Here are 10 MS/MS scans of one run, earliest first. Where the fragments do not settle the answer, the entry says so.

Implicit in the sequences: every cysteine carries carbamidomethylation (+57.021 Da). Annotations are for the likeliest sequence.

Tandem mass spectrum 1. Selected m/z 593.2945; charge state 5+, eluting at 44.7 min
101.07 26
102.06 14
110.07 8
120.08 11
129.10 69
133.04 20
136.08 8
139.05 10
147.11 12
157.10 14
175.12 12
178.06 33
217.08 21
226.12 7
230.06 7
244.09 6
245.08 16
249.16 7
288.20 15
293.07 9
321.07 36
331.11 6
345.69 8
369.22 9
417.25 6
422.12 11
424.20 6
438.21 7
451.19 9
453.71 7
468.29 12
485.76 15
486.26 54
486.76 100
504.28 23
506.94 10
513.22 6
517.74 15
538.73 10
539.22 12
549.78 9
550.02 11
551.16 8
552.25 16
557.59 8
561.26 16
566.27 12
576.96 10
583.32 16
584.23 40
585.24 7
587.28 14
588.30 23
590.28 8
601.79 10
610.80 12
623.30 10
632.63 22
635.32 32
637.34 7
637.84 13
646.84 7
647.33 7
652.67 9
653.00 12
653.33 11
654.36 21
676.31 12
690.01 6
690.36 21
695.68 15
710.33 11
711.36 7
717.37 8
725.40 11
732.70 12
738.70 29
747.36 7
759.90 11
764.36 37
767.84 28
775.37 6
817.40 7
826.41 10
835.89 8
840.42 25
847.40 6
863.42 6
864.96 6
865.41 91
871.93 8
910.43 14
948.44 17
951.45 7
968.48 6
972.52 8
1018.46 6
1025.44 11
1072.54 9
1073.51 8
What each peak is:
| m/z | ion |
|---|---|
| 147.11 | y1 +K |
| 468.29 | y4 +HAI |
| 583.32 | y5 +N[Deamidated] |
| 654.36 | y6 +A |
| 725.40 | y7 +A |
| 840.42 | y8 +D |
| 968.48 | y9 +Q |
| 646.84 | y12^2 +PQV |
| 871.93 | y16^2 |
| 438.21 | b4 |
| 566.27 | b5 +Q |
| 453.71 | b8^2 +PGW |
| 517.74 | b9^2 +Q |
| 561.26 | b10^2 +S |
| 610.80 | b11^2 +V |
| 835.89 | b15^2 |
| 557.59 | b15^3 |
| 948.44 | b17^2 +PQ |
| 632.63 | b17^3 |
| 129.10 | y1-18 |
| 637.34 | y6-17 |
| 951.45 | y9-17 |
| 764.36 | y14-17^2 |
| 863.42 | y16-17^2 |
| 226.12 | b2-18 |
| 552.25 | b10-18^2 |
| 601.79 | b11-18^2 |
| 451.19 | PTHD internal |
| 676.31 | PTHDPQ internal |
| 101.07 | imm Q |
| 110.07 | imm H |
| 647.33 | y12^2 13C |
Peptide candidates:
1. KDGHQPGWQSVPTHDPQVQDAAN[Deamidated]HAIK | 98%
Molecular formula: C128H192N40O42

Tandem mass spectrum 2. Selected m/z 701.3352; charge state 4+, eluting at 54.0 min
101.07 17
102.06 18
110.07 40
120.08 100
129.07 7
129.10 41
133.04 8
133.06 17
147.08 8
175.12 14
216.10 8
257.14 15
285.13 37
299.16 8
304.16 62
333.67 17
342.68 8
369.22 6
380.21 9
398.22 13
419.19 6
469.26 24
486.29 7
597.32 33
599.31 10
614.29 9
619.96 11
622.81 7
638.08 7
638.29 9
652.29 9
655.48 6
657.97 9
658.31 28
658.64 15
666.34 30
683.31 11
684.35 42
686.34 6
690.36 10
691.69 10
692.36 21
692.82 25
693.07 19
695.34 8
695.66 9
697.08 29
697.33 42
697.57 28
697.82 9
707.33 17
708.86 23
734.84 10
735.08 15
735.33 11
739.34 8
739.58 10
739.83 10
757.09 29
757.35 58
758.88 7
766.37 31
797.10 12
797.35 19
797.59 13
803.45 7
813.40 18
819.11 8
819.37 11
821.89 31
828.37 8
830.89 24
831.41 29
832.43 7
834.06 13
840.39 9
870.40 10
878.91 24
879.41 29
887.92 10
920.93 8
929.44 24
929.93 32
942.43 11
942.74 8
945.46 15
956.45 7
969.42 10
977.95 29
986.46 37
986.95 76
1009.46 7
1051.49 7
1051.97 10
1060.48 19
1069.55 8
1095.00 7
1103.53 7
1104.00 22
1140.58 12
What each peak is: nothing assigned
Peptide candidates: not identified

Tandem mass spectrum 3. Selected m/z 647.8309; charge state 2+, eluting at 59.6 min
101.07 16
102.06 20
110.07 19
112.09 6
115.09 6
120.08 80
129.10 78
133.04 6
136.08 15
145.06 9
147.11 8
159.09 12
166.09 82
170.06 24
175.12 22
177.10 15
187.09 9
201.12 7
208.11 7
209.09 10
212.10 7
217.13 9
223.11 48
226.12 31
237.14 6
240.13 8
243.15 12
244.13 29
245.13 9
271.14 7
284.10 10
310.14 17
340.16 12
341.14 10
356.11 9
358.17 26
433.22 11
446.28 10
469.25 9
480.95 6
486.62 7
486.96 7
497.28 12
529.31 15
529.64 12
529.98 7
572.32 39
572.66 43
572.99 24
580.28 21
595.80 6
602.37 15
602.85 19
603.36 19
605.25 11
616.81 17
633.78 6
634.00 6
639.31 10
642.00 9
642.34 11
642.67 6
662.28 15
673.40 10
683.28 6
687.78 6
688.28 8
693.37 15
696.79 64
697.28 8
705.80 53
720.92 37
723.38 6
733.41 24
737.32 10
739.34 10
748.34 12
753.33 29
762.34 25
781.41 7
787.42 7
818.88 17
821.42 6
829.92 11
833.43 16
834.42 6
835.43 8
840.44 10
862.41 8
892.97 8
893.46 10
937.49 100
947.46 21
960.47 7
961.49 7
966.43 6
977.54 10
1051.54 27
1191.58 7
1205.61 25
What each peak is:
| m/z | ion |
|---|---|
| 175.12 | y1 +R |
| 433.22 | y4 +GSN |
| 580.28 | y5 +F |
| 693.37 | y6 +L |
| 840.44 | y7 +F |
| 937.49 | y8 +P |
| 469.25 | y8^2 |
| 1051.54 | y9 +N |
| 244.13 | b2 +N[Deamidated]K |
| 358.17 | b3 +N |
| 226.12 | b2-18 |
| 340.16 | b3-18 |
| 341.14 | b3-17 |
| 639.31 | p-17^2 |
| 112.09 | imm R-17 |
| 120.08 | imm F |
Peptide candidates:
1. N[Deamidated]KNPFLFGSNR | 95%
Molecular formula: C58H87N17O17

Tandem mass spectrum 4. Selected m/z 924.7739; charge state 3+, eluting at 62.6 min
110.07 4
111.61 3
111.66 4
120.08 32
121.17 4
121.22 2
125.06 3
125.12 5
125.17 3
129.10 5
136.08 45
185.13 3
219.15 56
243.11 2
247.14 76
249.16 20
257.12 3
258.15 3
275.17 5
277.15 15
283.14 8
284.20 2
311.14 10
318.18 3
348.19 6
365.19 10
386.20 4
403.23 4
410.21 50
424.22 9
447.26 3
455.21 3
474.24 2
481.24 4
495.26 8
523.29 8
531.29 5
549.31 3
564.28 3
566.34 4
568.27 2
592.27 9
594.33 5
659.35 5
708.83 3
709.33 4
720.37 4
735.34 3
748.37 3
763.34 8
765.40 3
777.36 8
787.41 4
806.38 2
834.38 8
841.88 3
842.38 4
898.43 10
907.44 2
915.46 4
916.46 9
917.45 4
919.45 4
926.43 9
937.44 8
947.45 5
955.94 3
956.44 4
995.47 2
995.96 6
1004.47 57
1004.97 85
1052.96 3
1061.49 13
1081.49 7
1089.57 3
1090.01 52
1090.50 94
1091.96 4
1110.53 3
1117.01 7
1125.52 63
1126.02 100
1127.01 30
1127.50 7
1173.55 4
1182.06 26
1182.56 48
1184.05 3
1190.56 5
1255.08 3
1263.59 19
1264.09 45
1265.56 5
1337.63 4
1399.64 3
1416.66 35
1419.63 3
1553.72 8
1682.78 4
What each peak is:
| m/z | ion |
|---|---|
| 275.17 | y2 +QK |
| 403.23 | y3 +Q |
| 531.29 | y4 +Q |
| 659.35 | y5 +Q |
| 787.41 | y6 +Q |
| 916.46 | y7 +Q[Deamidated] |
| 1553.72 | y12 |
| 777.36 | y12^2 |
| 841.88 | y13^2 +E |
| 898.43 | y14^2 +I |
| 955.94 | y15^2 +D |
| 1004.47 | y16^2 +P |
| 1061.49 | y17^2 +N |
| 1090.01 | y18^2 +G |
| 1125.52 | y19^2 +A |
| 1182.06 | y20^2 +L |
| 1263.59 | y21^2 +Y |
| 247.14 | b2 +VF |
| 410.21 | b3 +Y |
| 523.29 | b4 +L |
| 594.33 | b5 +A |
| 765.40 | b7 +GN |
| 129.10 | y1-18 |
| 258.15 | y2-17 |
| 386.20 | y3-17 |
| 995.47 | y16-18^2 |
| 995.96 | y16-17^2 |
| 1052.96 | y17-17^2 |
| 1081.49 | y18-17^2 |
| 1117.01 | y19-17^2 |
| 1173.55 | y20-17^2 |
| 1255.08 | y21-17^2 |
| 748.37 | b7-17 |
| 219.15 | a2 |
| 566.34 | a5 |
| 185.13 | LA internal |
| 243.11 | AGN internal |
| 257.12 | QQ internal |
| 120.08 | imm F |
| 136.08 | imm Y |
| 842.38 | y13^2 13C |
| 956.44 | y15^2 13C |
| 1004.97 | y16^2 13C |
| 1126.02 | y19^2 13C |
| 1182.56 | y20^2 13C |
| 1264.09 | y21^2 13C |
Peptide candidates:
1. VFYLAGNPDIEYPETM[Oxidation]Q[Deamidated]QQQQQK | 90%
2. VFYLAGNPDIEYPETM[Oxidation]QQ[Deamidated]QQQQK | 5%
The peaks do not settle the modification site.
Molecular formula: C122H182N30O42S

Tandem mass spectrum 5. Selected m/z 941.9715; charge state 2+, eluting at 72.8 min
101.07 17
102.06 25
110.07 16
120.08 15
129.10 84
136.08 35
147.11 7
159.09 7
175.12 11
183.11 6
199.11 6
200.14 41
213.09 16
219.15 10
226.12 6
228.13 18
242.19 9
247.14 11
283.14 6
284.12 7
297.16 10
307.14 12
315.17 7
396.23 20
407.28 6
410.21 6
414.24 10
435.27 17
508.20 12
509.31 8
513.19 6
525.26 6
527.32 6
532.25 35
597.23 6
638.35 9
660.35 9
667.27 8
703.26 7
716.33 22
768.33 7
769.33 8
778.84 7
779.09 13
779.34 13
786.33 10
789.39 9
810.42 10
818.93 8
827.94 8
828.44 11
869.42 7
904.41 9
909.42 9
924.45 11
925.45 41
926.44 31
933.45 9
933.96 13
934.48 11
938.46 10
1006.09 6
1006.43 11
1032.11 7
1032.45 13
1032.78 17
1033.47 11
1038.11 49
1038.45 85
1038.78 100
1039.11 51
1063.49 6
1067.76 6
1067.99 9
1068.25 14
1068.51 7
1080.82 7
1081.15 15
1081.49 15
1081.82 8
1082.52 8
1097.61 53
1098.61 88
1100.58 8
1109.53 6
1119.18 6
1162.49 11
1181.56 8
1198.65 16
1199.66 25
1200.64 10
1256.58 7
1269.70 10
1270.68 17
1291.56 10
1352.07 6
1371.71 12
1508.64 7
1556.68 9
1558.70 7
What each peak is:
| m/z | ion |
|---|---|
| 175.12 | y1 +R |
| 1097.61 | y13 |
| 1198.65 | y14 +T |
| 1269.70 | y15 +A |
| 513.19 | b5 |
| 786.33 | b8 +TAT |
| 818.93 | y19-17^2 |
| 667.27 | b7-18 |
| 933.45 | p-17^2 |
| 933.96 | p-17^2 13C |
Peptide candidates:
1. NN[Deamidated]PDATATPGGVAASVAAAAR | 35%
2. N[Deamidated]NPDATATPGGVAASVAAAAR | 20%
3. something unlisted | 45%
The peaks do not settle the modification site.

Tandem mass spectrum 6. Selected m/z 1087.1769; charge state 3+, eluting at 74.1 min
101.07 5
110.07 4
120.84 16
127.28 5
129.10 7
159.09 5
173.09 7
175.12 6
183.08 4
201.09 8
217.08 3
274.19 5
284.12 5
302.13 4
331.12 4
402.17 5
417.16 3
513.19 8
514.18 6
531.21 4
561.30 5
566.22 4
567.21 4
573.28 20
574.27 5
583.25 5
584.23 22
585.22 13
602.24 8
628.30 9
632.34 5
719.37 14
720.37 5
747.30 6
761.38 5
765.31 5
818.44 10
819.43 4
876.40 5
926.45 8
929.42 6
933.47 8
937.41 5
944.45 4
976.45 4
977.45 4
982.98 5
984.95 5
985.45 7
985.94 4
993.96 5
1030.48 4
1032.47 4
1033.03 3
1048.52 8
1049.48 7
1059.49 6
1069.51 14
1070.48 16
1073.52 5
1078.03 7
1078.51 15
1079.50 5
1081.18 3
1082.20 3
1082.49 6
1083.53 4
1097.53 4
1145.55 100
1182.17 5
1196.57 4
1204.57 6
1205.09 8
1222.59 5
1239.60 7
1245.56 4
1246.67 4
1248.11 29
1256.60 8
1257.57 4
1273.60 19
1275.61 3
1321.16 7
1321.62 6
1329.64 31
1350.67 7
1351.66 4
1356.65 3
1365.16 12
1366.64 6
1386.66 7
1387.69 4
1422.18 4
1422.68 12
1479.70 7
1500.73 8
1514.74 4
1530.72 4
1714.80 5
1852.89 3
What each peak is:
| m/z | ion |
|---|---|
| 175.12 | y1 +R |
| 274.19 | y2 +V |
| 561.30 | y5 +TGE |
| 632.34 | y6 +A |
| 719.37 | y7 +S |
| 818.44 | y8 +V |
| 933.47 | y9 +D |
| 1145.55 | y11 +PD |
| 573.28 | y11^2 |
| 1273.60 | y12 +Q |
| 1386.66 | y13 +I |
| 1500.73 | y14 +N |
| 1714.80 | y16 +DV |
| 926.45 | y17^2 +H |
| 982.98 | y18^2 +I |
| 1204.57 | y22^2 |
| 1248.11 | y23^2 +S |
| 1329.64 | y24^2 +Y |
| 1365.16 | y25^2 +A |
| 1422.18 | y26^2 +N |
| 1479.70 | y27^2 +N[Deamidated] |
| 201.09 | b2 +EA |
| 302.13 | b3 +T |
| 417.16 | b4 +N[Deamidated] |
| 531.21 | b5 +N |
| 602.24 | b6 +A |
| 765.31 | b7 +Y |
| 937.41 | b17^2 |
| 993.96 | b18^2 +I |
| 1030.48 | y10-18 |
| 628.30 | y12-18^2 |
| 1239.60 | y23-17^2 |
| 1356.65 | y25-17^2 |
| 183.08 | b2-18 |
| 284.12 | b3-18 |
| 513.19 | b5-18 |
| 514.18 | b5-17 |
| 584.23 | b6-18 |
| 585.22 | b6-17 |
| 747.30 | b7-18 |
| 984.95 | b18-18^2 |
| 985.45 | b18-17^2 |
| 1049.48 | b19-17^2 |
| 173.09 | a2 |
| 1081.18 | p-18^3 |
| 217.08 | TN[Deamidated] internal |
| 331.12 | TN[Deamidated]N internal |
| 402.17 | ATN[Deamidated]N internal |
| 101.07 | imm Q |
| 110.07 | imm H |
| 1422.68 | y26^2 13C |
Peptide candidates:
1. EATN[Deamidated]NAYSNTEVIHDVNIQPDDVSATGEVR | 90%
2. EATNN[Deamidated]AYSNTEVIHDVNIQPDDVSATGEVR | 5%
The peaks do not settle the modification site.
Molecular formula: C135H211N39O55

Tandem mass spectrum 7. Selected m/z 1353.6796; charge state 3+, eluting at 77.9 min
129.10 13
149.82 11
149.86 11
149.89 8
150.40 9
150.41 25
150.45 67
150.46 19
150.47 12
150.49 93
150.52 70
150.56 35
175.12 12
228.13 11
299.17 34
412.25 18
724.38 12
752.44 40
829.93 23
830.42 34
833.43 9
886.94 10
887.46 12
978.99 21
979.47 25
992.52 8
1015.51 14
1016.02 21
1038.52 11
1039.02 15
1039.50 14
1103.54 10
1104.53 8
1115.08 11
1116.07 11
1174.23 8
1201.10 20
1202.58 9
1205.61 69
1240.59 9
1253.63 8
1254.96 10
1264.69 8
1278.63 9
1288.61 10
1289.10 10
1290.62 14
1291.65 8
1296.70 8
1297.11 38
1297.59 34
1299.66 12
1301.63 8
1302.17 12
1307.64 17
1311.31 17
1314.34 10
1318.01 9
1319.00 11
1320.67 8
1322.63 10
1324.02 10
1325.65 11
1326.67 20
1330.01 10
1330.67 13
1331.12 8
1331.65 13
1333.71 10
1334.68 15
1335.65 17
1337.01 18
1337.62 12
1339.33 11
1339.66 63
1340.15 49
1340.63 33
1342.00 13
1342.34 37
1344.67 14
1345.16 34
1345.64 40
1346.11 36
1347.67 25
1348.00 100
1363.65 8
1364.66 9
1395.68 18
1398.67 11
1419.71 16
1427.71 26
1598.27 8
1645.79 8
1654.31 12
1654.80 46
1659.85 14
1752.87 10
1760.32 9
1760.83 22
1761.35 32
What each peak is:
| m/z | ion |
|---|---|
| 175.12 | y1 +R |
| 833.43 | y8 |
| 1205.61 | y11 +PFQ |
| 1333.71 | y12 +K |
| 724.38 | y13^2 +N |
| 829.93 | y15^2 +PN |
| 886.94 | y16^2 +N |
| 1038.52 | y18^2 +TW[Oxidation] |
| 1654.31 | y29^2 |
| 1760.32 | y31^2 +PD |
| 228.13 | b2 +LN |
| 299.17 | b3 +A |
| 412.25 | b4 +L |
| 752.44 | b7 +KPD |
| 1264.69 | b11 |
| 992.52 | b18^2 |
| 1201.10 | b21^2 +TW[Oxidation]N |
| 1363.65 | b24^2 +PNN |
| 1427.71 | b25^2 +K |
| 978.99 | y17-18^2 |
| 979.47 | y17-17^2 |
| 1345.64 | y24-18^2 |
| 1645.79 | y29-17^2 |
| 1347.67 | p-18^3 |
| 1348.00 | p-17^3 |
| 1039.02 | y18^2 13C |
| 1760.83 | y31^2 13C |
Peptide candidates:
1. LNALKPDNRIESEGGFIETW[Oxidation]NPNNKPFQCAGVALSR | 40%
2. something unlisted | 60%

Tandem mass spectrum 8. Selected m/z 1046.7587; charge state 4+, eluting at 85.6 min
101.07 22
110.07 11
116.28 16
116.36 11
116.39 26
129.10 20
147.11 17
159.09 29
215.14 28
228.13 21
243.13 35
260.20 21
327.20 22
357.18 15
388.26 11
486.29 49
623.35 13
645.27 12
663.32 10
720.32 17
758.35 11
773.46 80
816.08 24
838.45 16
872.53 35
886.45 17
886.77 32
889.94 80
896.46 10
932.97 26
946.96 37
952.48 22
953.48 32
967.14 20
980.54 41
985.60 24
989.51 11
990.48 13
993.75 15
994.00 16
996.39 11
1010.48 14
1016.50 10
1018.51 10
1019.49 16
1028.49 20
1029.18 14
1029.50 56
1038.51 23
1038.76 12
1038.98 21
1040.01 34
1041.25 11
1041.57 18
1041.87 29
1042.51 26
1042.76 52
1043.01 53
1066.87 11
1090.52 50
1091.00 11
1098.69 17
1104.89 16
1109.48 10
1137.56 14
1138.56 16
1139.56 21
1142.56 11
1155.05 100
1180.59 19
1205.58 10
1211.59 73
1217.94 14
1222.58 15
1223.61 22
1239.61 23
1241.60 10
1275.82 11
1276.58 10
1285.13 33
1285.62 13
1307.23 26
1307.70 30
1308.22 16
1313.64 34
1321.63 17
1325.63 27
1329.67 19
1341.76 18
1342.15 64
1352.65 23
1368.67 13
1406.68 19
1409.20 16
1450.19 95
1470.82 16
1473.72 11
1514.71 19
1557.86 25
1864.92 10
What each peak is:
| m/z | ion |
|---|---|
| 147.11 | y1 +K |
| 260.20 | y2 +L |
| 486.29 | y4 +PE |
| 623.35 | y5 +H |
| 838.45 | y7 +SQ |
| 952.48 | y8 +N |
| 1138.56 | y9 +W |
| 1239.61 | y10 +T |
| 1368.67 | y11 +Q[Deamidated] |
| 1223.61 | y21^2 |
| 816.08 | y21^3 |
| 1329.67 | y23^2 +PD |
| 886.77 | y23^3 |
| 1029.18 | y27^3 |
| 1066.87 | y28^3 +L |
| 1104.89 | y29^3 +N |
| 1180.59 | y31^3 +LN |
| 228.13 | b2 +LN |
| 357.18 | b3 +E |
| 645.27 | b5 +CQ |
| 758.35 | b6 +L |
| 1016.50 | b17^2 |
| 129.10 | y1-18 |
| 1222.58 | y10-17 |
| 1018.51 | y18-18^2 |
| 1514.71 | b27-18^2 |
| 1042.51 | p-17^4 |
| 101.07 | imm Q |
| 110.07 | imm H |
| 159.09 | imm W |
| 1042.76 | p-17^4 13C |
| 1043.01 | p-17^4 13C2 |
| 1139.56 | y9 13C |
Peptide candidates:
1. LNECQLNNLNALEPDHRVESEGGLIQ[Deamidated]TWNSQHPELK | 55%
2. LNECQLNNLNALEPDHRVESEGGLIQTWN[Deamidated]SQHPELK | 10%
3. something unlisted | 35%
The peaks do not settle the modification site.

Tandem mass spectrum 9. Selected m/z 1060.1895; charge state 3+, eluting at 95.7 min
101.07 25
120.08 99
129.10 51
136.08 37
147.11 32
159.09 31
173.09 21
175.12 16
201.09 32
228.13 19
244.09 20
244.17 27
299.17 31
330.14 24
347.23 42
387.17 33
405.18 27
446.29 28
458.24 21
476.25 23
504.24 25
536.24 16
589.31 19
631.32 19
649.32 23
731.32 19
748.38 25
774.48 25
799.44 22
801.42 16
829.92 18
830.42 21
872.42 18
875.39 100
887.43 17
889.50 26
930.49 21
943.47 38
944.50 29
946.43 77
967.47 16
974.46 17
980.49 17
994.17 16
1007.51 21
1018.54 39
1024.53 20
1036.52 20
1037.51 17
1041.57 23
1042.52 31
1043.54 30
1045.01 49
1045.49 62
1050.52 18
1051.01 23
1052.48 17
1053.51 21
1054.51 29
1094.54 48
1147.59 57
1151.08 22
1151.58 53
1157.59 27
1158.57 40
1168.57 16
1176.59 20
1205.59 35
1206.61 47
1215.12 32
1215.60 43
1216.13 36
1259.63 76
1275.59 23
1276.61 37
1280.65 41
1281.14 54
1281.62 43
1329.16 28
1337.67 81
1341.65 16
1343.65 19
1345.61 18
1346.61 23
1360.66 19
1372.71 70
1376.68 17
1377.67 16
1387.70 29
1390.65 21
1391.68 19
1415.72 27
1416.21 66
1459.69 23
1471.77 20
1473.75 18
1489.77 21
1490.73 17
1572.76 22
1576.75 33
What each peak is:
| m/z | ion |
|---|---|
| 147.11 | y1 +K |
| 347.23 | y3 +TV |
| 446.29 | y4 +V |
| 774.48 | y8 |
| 889.50 | y9 +D |
| 1018.54 | y10 +E |
| 1147.59 | y11 +E |
| 1276.61 | y12 +E |
| 1390.65 | y13 +N |
| 1576.75 | y15 +GE |
| 1045.01 | y19^2 |
| 1094.54 | y20^2 +V |
| 1151.08 | y21^2 +I |
| 1215.12 | y22^2 +Q |
| 1280.65 | y23^2 +M |
| 1337.67 | y24^2 +N |
| 1415.72 | y26^2 +GV |
| 201.09 | b2 +EA |
| 405.18 | b4 +FG |
| 504.24 | b5 +V |
| 801.42 | b14^2 |
| 829.92 | b15^2 +G |
| 129.10 | y1-18 |
| 1259.63 | y12-17 |
| 1206.61 | y22-17^2 |
| 1329.16 | y24-17^2 |
| 330.14 | b3-18 |
| 387.17 | b4-18 |
| 731.32 | b7-18 |
| 1341.65 | b12-18 |
| 173.09 | a2 |
| 476.25 | a5 |
| 101.07 | imm Q |
| 120.08 | imm F |
| 830.42 | b15^2 13C |
| 1151.58 | y21^2 13C |
| 1416.21 | y26^2 13C |
Peptide candidates:
1. EAFGVNMQIVRNLQ[Deamidated]GENEEEDSGAIVTVK as its M+1 isotope | 55%
2. EAFGVNMQ[Deamidated]IVRNLQGENEEEDSGAIVTVK as its M+1 isotope | 15%
3. EAFGVNMQ[Deamidated]IVRNLQGEN[Deamidated]EEEDSGAIVTVK | 10%
4. something unlisted | 20%

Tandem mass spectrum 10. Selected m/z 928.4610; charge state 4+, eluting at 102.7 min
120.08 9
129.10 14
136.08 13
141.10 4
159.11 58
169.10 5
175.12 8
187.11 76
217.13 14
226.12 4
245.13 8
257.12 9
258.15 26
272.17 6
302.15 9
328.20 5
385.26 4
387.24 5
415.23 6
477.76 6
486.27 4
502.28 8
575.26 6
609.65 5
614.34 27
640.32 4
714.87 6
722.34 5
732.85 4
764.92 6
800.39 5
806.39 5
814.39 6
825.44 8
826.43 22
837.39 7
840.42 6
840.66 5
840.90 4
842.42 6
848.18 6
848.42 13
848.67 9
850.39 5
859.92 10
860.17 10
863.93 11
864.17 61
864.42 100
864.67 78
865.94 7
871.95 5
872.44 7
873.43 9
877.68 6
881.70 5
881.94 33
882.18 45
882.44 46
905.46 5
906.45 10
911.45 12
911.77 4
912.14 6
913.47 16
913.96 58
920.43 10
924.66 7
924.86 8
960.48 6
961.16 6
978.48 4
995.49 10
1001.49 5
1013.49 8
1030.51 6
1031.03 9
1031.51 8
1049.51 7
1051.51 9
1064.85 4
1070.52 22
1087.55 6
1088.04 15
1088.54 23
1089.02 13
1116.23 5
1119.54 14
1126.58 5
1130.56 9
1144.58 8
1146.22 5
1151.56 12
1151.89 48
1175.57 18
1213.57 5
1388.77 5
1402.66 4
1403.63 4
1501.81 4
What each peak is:
| m/z | ion |
|---|---|
| 175.12 | y1 +R |
| 614.34 | y5 |
| 826.43 | y7 +PN[Deamidated] |
| 477.76 | y8^2 +K |
| 714.87 | y12^2 |
| 913.96 | y16^2 |
| 609.65 | y16^3 |
| 995.49 | y17^2 +Y |
| 1031.03 | y18^2 +A |
| 1088.04 | y19^2 +N |
| 1144.58 | y20^2 +I |
| 1013.49 | y26^3 |
| 1151.56 | y30^3 |
| 906.45 | y32^4 +VA |
| 187.11 | b2 +SV |
| 258.15 | b3 +A |
| 905.46 | y16-17^2 |
| 169.10 | b2-18 |
| 814.39 | b8-18 |
| 159.11 | a2 |
| 302.15 | PFG internal |
| 415.23 | VAPF internal |
| 575.26 | PFGLC internal |
| 722.34 | PFGLCF internal |
| 120.08 | imm F |
| 136.08 | imm Y |
| 1088.54 | y19^2 13C |
| 1151.89 | y30^3 13C |
Peptide candidates:
1. SVAPFGLCFNSNKINAYPSVDLVM[Oxidation]DKPN[Deamidated]GPVWR as its M+1 isotope | 70%
2. SVAPFGLCFNSN[Deamidated]KINAYPSVDLVM[Oxidation]DKPN[Deamidated]GPVWR | 10%
3. SVAPFGLCFN[Deamidated]SNKINAYPSVDLVM[Oxidation]DKPN[Deamidated]GPVWR | 10%
4. something unlisted | 10%

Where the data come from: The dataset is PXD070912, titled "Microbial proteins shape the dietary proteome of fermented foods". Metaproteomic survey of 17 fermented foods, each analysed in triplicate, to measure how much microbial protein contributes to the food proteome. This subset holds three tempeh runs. The sample: material: tempeh; extract: SDS lysate, S-Trap tryptic peptides. Digestion protease: trypsin. Note that the data were acquired on Orbitrap Exploris 480 with HCD fragmentation.